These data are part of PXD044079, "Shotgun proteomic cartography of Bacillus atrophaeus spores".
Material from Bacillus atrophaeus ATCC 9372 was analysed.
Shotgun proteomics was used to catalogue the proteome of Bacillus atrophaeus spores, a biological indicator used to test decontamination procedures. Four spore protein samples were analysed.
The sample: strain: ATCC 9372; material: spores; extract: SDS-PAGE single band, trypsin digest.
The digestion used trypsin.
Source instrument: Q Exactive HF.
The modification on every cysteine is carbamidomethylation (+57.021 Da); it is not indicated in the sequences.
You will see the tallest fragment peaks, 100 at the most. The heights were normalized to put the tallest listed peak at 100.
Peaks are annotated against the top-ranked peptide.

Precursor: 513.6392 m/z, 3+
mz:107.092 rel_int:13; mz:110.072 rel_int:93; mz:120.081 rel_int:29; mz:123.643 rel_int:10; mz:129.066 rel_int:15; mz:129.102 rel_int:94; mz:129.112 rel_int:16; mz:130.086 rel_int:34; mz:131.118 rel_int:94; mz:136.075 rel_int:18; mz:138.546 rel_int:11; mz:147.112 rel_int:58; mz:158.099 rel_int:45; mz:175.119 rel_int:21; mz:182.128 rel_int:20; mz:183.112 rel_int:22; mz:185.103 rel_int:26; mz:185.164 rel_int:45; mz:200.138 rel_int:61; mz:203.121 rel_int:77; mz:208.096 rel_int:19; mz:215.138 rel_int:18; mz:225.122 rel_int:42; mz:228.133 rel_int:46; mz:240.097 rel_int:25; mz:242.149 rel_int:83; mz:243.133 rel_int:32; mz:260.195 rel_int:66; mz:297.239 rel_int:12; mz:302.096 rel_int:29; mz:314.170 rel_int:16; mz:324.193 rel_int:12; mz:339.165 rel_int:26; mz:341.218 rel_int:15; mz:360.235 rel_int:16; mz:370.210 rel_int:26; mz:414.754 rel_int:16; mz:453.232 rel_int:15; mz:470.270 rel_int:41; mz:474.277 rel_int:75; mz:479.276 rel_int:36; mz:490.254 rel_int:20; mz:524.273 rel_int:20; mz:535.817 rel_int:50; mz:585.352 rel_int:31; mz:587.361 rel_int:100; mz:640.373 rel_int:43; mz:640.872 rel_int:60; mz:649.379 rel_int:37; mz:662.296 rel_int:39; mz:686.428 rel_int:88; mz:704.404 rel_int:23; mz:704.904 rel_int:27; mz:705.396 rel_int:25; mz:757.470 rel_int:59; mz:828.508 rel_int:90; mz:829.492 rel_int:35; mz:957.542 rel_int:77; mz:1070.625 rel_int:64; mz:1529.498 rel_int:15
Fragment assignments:
147.112 y1 +K
360.235 y3 +GR
474.277 y4 +N
587.361 y5 +L
686.428 y6 +V
757.470 y7 +A
828.508 y8 +A
414.754 y8²⁺
957.542 y9 +E
479.276 y9²⁺
1070.625 y10 +I
535.817 y10²⁺
585.352 y11²⁺ +V
649.379 y12²⁺ +Q
242.149 b2 +LQ
370.210 b3 +Q
129.102 y1-H2O
130.086 y1-NH3
470.270 y9-H2O²⁺
640.373 y12-H2O²⁺
640.872 y12-NH3²⁺
704.404 y13-H2O²⁺
704.904 y13-NH3²⁺
225.122 b2-NH3
200.138 internal QV-CO
215.138 internal IE-CO
228.133 internal QV
243.133 internal IE
314.170 internal IEA
341.218 internal QVI
129.112 R immonium
Proposed peptides:
1. LQQVIEAAVLNGRK	high
Mods: none | Formula: C67H119N21O20 | Explained intensity: 62% | Protein: Ribonuclease J (rnj, A0ABM5LVU7) | Residues: 238-251 | Protein's organism: Bacillus atrophaeus | Precursor neutral mass: 1537.896 Da | Residues whose order the peaks leave open: L1-Q2, G12-R13